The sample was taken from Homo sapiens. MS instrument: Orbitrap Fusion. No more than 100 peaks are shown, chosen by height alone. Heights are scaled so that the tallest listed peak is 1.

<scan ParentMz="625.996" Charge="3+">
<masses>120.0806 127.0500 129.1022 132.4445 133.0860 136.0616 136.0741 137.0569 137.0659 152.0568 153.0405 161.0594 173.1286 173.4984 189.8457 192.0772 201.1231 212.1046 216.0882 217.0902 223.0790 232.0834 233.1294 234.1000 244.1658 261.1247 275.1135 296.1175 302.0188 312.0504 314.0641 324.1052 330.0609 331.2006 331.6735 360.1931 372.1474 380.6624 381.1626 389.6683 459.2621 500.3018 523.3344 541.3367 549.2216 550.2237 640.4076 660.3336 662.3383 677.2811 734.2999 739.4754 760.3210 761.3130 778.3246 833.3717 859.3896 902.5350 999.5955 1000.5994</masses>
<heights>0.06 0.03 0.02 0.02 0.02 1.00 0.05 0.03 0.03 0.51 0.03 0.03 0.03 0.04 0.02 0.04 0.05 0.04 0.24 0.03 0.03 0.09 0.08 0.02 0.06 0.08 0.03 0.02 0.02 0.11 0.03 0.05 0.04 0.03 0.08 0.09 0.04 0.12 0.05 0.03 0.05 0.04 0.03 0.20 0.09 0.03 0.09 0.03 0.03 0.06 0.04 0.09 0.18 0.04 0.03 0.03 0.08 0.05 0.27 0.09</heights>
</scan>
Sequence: RS[Phospho]PQQTVPYVVPLSPK
Confidence in the match: 0.99
Modifications: phosphorylation on S2 | Formula: C82H135N22O26P | Monoisotopic mass: 1874.9655 Da | Cleavages seen: 11 of 15
Fragment annotation:
mz,ion
129.1022,y1-H2O
136.0741,immonium Y
244.1658,y2
275.1135,b4++
296.1175,a2
324.1052,b2
331.2006,y3
360.1931,internal-VPY
380.6624,b6-H2O++
381.1626,b6-H2O++ iso1
389.6683,b6++
459.2621,internal-VPYV
500.3018,y9++
523.3344,y5-H2O
541.3367,y5
549.2216,b4
550.2237,b4 iso1
640.4076,y6
677.2811,b5
739.4754,y7
760.3210,b6-H2O
761.3130,b6-NH3
778.3246,b6
859.3896,b7-H2O
902.5350,y8
999.5955,y9
1000.5994,y9 iso1